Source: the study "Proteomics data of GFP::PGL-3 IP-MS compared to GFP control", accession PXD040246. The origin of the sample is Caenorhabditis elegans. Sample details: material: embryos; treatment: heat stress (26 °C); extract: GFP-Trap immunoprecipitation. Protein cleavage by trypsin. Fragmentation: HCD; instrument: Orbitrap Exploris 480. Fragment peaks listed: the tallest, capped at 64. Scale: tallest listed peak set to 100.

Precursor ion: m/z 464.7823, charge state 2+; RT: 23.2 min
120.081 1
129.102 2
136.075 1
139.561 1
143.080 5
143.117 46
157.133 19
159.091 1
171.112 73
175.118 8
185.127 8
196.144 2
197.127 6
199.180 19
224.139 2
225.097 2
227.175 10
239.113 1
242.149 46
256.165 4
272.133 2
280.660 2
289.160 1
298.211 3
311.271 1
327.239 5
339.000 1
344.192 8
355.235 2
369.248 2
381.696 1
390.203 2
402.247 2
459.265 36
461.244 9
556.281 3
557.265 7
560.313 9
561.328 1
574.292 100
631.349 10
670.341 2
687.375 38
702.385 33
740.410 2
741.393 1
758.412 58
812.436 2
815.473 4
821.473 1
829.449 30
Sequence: LLAAVAQSR [confident]
PTMs: none
Elemental formula: C40H73N13O12
Theoretical neutral mass: 927.5502 Da
Share of listed intensity explained: 17%
Cleavages seen: 6 of 8
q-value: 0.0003
From protein: Transgelin (cpn-2, O44788)
Taxon: Caenorhabditis elegans
Matched peaks:
702.385: y7
199.180: a2
631.349: y6
227.175: b2
461.244: y4
560.313: y5
175.118: y1
815.473: y8
298.211: b3
369.248: b4
280.660: y5^2